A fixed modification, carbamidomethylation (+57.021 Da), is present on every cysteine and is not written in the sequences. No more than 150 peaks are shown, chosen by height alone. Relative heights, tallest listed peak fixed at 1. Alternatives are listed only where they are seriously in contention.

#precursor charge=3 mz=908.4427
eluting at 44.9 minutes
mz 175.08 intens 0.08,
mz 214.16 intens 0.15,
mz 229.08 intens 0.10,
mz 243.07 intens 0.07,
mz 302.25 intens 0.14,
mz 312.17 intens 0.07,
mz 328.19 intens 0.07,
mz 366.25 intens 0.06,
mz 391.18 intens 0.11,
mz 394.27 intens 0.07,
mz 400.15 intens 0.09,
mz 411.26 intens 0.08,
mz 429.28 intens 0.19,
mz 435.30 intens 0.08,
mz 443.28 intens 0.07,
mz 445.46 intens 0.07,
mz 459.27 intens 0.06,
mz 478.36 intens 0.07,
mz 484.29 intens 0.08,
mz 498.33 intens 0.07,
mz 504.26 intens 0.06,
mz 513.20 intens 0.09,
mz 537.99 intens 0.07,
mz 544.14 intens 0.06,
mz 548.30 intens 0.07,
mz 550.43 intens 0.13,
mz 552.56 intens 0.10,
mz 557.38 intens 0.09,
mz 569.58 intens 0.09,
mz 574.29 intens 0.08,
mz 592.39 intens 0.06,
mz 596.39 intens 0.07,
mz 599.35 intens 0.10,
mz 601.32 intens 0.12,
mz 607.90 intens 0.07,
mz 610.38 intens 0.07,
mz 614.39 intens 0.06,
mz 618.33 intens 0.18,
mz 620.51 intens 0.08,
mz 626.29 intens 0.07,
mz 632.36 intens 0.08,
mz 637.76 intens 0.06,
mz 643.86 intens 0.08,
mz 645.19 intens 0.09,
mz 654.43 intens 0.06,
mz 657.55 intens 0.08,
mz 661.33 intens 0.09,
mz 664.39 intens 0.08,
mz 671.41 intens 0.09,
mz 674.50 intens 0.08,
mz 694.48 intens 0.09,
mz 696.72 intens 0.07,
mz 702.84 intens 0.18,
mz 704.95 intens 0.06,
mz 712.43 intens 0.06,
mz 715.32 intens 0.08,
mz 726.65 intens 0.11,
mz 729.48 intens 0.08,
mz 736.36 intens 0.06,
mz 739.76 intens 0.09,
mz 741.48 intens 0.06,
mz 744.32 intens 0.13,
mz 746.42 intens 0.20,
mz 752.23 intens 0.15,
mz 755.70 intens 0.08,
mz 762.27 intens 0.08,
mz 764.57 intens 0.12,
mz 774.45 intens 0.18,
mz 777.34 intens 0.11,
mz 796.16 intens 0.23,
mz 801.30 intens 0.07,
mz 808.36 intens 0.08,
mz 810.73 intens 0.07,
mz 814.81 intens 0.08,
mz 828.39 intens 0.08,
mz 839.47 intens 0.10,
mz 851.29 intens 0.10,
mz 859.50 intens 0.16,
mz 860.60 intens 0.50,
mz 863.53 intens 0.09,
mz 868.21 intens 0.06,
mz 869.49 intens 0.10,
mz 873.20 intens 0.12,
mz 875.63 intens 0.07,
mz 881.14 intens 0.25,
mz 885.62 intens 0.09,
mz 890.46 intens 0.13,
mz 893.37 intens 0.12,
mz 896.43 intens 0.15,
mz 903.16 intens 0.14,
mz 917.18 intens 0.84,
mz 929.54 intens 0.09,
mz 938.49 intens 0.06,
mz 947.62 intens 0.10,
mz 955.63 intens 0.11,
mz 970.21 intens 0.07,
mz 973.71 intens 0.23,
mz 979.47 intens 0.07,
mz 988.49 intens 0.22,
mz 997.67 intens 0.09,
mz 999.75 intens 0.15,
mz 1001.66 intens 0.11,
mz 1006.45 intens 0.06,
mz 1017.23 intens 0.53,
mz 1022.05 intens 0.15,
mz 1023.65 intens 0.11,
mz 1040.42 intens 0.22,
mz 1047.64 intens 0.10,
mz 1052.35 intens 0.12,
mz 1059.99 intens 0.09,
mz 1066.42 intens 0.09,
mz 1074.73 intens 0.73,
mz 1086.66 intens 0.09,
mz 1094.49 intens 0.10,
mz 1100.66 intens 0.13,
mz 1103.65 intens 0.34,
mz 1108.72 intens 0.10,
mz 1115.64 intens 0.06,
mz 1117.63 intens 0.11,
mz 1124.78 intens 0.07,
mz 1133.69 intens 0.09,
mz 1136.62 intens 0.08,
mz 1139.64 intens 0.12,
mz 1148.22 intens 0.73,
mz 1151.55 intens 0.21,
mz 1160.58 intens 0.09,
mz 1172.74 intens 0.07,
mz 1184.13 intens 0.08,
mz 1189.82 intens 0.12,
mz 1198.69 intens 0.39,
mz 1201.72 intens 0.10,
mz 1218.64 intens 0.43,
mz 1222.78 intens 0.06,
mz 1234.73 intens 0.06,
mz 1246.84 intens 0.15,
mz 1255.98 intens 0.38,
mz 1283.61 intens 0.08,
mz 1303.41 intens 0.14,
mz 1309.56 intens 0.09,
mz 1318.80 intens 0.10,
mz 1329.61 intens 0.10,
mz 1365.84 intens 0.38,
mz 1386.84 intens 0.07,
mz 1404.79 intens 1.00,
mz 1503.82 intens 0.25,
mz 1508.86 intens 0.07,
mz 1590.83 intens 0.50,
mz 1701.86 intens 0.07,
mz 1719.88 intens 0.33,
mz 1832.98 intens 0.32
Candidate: VNNTFDSILESVWDDELKNISER
Chance of being right: 99%
Mods: none; Molecular formula: C118H183N31O43; Calculated monoisotopic mass: 2722.3086 Da; Precursor error: -0.9 ppm; Explained intensity: 50%; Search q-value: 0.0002; Observed mass: 2722.306 Da; Order not shown by the fragments: V1-N2, S21-E22
Peak identities: 175.08: y1+, 391.18: y3+, 504.26: y4+, 618.33: y5+, 746.42: y6+, 859.50: y7+, 988.49: y8+, 1103.65: y9+, 552.56: y9++, 1218.64: y10+, 1404.79: y11+, 702.84: y11++, 1503.82: y12+, 1590.83: y13+, 796.16: y13++, 1719.88: y14+, 860.60: y14++, 1832.98: y15+, 917.18: y15++, 973.71: y16++, 1017.23: y17++, 1074.73: y18++, 1148.22: y19++, 1198.69: y20++, 1255.98: y21++, 214.16: b2+, 328.19: b3+, 429.28: b4+, 1133.69: b10+, 601.32: y5-NH3+, 729.48: y6-NH3+, 1701.86: y14-H2O+, 1189.82: y20-H2O++, 1246.84: y21-H2O++, 411.26: b4-H2O+, 1115.64: b10-H2O+, 548.30: a5+, 863.53: a8+, 1201.72: b21-H2O++ or y10-NH3+

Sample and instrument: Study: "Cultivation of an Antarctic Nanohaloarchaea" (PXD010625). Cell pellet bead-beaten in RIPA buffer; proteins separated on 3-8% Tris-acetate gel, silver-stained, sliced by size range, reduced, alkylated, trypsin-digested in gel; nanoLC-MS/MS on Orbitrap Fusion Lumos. Sample details: run type: fraction series; organism: Candidatus Nanohaloarchaeum antarcticus with Halorubrum lacusprofundi (enrichment co-culture); material: cells (whole cell protein extract); extract: SDS-PAGE gel slice, in-gel trypsin digest; fraction: gel slice 52-95 kDa. Digestion of the proteins employed trypsin. The instrument in this experiment was Orbitrap Fusion Lumos. Low-resolution MS/MS; allow 0.5 m/z on fragment masses.